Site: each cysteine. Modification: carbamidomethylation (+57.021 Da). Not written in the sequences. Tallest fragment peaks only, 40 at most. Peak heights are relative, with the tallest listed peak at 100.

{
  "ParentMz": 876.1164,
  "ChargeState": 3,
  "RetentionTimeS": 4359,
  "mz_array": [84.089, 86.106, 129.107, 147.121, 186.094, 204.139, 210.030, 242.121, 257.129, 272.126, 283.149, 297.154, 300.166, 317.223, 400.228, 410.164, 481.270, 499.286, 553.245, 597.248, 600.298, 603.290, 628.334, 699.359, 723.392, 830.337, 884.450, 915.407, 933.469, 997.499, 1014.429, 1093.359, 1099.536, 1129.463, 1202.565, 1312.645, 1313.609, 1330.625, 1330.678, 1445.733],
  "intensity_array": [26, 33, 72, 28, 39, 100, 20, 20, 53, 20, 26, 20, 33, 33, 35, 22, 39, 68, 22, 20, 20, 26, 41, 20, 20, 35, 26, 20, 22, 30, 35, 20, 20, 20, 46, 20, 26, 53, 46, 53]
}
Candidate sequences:
1. VGDKVEAGQIIADGPSMDRGELALGK	0.90
Elemental formula: C111H188N32O39S; Calculated mass: 2625.3432 Da; Mass error: -6.0 ppm; Intensity explained: 51%; Bond coverage: 11 of 25; Species: Helicobacter pylori; Order not fixed by the main ion series: V1-D3, G8-Q9, I11-A12, G14-A23, G25-K26
Explained peaks: 204.14 is y2, 317.22 is y3, 1330.68 is y13, 1445.73 is y14, 272.13 is b3, 400.23 is b4, 499.29 is b5, 628.33 is b6, 699.36 is b7, 884.45 is b9, 997.50 is b10, 1312.65 is y13-H2O, 1313.61 is y13-NH3, 481.27 is b5-H2O, 129.11 is a2, 257.13 is int(AGQ)

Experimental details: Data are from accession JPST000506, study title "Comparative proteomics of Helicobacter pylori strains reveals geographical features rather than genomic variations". Sample conditions: organism: Helicobacter pylori. The digestion used trypsin.